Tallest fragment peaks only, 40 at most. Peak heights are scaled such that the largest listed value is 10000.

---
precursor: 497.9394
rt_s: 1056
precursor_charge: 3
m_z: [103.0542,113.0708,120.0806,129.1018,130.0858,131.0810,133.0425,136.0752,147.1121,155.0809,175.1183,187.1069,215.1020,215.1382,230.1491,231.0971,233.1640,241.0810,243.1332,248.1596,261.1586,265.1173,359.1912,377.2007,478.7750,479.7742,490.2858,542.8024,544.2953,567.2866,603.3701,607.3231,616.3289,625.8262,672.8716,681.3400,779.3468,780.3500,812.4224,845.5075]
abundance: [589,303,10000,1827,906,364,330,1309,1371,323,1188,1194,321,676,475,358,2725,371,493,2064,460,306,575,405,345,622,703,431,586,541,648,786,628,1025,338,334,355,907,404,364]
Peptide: FLEQ[Deamidated]QNKLLETK (uncertain, 45%); alternatively FLEQQ[Deamidated]NKLLETK (uncertain, 45%)
Positional isomers that this scan does not fully resolve.
Fragment annotation for the leading candidate:
120.0806,imm. F
129.1018,y1-H2O
130.0858,y1-NH3
147.1121,y1
215.1382,LE-CO internal
230.1491,y2-H2O
231.0971,ET internal
233.1640,a2
243.1332,LE internal
248.1596,y2
261.1586,b2
359.1912,y3-H2O
377.2007,y3
478.7750,y8-NH3 2+
490.2858,y4
542.8024,y9-H2O 2+
603.3701,y5
607.3231,y10-H2O 2+
616.3289,y10 2+
672.8716,y11 2+
845.5075,y7

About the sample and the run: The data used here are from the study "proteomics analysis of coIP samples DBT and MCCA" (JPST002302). Sample species: Mus musculus. The sample: genotype: wild type; treatment: anti-MCCA antibody pull-down. Enzymatic digestion was performed using trypsin. The peptide ions were fragmented by HCD; the mass spectrometer was Q Exactive.